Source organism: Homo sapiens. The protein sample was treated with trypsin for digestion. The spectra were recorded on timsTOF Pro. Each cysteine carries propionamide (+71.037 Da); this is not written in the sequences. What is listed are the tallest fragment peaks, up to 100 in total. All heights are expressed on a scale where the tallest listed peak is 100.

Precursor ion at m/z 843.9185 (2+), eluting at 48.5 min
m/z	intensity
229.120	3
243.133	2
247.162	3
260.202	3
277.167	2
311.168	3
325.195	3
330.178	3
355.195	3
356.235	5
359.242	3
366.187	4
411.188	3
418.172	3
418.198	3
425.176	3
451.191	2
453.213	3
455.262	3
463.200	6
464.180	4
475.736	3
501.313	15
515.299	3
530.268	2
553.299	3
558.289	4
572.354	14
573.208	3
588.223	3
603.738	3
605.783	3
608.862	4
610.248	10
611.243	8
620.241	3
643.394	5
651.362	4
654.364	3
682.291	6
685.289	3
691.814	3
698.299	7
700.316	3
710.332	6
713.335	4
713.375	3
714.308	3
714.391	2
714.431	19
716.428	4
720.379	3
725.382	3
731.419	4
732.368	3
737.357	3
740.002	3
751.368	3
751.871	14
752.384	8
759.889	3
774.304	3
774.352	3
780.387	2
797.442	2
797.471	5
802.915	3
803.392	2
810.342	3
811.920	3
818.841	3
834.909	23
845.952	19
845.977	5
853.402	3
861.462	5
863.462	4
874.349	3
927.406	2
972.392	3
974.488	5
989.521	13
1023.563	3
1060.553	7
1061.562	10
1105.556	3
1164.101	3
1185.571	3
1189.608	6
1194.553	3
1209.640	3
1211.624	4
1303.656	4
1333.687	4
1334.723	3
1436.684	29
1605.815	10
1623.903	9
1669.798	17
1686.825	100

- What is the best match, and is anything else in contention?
  * QGPTNEAQM(ox)AAAAALAR (0.99)

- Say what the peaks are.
  - y3, 359.242
- y5, 501.313
- y6, 572.354
- b6-NH3, 610.248
- y7, 643.394
- b7, 698.299
- y8, 714.431
- y15²⁺, 751.368
- y9-CH4SO, 797.471
- prec-CH4SO²⁺, 811.920
- prec-H2O²⁺, 834.909
- y9, 861.462
- y10, 989.521
- y11, 1060.553
- y12, 1189.608
- y13, 1303.656
- prec, 1686.825

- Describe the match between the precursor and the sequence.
  +4.1 ppm, based on a calculated m/z of 843.9150.

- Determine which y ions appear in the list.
  y3, y5, y6, y7, y8, y9, y10, y11, y12, y13 and y15.